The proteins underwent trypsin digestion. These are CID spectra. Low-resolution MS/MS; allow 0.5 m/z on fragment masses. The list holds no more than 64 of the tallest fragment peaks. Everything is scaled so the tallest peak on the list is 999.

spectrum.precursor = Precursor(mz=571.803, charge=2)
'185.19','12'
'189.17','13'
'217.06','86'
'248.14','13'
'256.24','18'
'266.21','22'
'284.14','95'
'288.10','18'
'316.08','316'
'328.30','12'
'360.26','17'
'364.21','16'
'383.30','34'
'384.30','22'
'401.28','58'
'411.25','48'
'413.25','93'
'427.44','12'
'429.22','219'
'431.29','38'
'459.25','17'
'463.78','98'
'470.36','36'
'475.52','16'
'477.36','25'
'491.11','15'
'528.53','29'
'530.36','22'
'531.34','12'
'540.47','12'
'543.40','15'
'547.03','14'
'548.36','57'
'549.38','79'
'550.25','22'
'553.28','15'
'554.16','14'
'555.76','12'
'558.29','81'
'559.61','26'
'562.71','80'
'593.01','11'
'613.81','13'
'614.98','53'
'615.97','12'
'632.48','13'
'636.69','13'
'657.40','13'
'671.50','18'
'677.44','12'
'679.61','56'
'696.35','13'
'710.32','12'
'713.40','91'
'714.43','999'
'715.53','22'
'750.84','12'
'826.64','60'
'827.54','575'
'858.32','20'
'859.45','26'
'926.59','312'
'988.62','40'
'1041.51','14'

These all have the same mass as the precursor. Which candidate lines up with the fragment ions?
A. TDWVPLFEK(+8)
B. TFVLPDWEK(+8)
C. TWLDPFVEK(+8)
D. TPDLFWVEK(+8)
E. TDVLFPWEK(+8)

E

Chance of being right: 99%
Ion assignments: {"b2": 217.06, "y2-H2O": 266.21, "y2": 284.14, "b3": 316.08, "a4": 401.28, "b4-H2O": 411.25, "b4": 429.22, "y7++": 463.78, "y3": 470.36, "a5": 548.36, "y4-H2O": 549.38, "b5-H2O": 558.29, "y5": 714.43, "y5 isotope": 715.53, "y6": 827.54, "b7": 859.45, "y7": 926.59, "b8": 988.62}